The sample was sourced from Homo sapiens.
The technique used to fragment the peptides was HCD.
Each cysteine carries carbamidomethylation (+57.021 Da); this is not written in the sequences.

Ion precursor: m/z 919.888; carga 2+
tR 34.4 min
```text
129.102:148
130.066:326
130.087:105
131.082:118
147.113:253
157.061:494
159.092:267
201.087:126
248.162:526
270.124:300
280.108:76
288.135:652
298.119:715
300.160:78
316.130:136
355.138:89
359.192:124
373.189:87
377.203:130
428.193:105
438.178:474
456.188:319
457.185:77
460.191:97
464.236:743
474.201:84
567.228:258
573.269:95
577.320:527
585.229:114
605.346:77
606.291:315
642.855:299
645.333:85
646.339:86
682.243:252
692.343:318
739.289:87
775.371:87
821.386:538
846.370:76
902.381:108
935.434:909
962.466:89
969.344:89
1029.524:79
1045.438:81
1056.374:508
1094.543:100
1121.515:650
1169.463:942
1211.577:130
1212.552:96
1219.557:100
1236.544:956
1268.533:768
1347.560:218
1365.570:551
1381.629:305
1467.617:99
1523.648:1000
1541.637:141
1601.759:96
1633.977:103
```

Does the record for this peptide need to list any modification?
Modifications to report: none.

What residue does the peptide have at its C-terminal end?
It is lysine (K).

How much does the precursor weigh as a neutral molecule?
1837.761 Da, the result of (m/z minus 1.00728) times 2.

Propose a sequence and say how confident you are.
* EWGTEDWNEDLSETK (very strong, 99%)

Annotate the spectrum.
| m/z | ion |
|---|---|
| 1523.648 | y13 |
| 1236.544 | y10 |
| 935.434 | y8 |
| 464.236 | y4 |
| 298.119 | b2-H2O |
| 288.135 | a2 |
| 1121.515 | y9 |
| 1365.570 | y11 |
| 821.386 | y7 |
| 577.320 | y5 |
| 248.162 | y2 |
| 456.188 | b4-H2O |
| 692.343 | y6 |
| 159.092 | imm. W |
| 147.113 | y1 |
| 1347.560 | y11-H2O |
| 129.102 | y1-H2O |
| 316.130 | b2 |
| 377.203 | y3 |
| 359.192 | y3-H2O |
| 585.229 | b5-H2O |
| 130.087 | y1-NH3 |
| 355.138 | b3-H2O |
| 474.201 | b4 |
| 846.370 | y14-H2O++ |

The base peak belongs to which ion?
m/z 1523.648, ion y13, the last 13 residues (GTEDWNEDLSETK), charge 1+.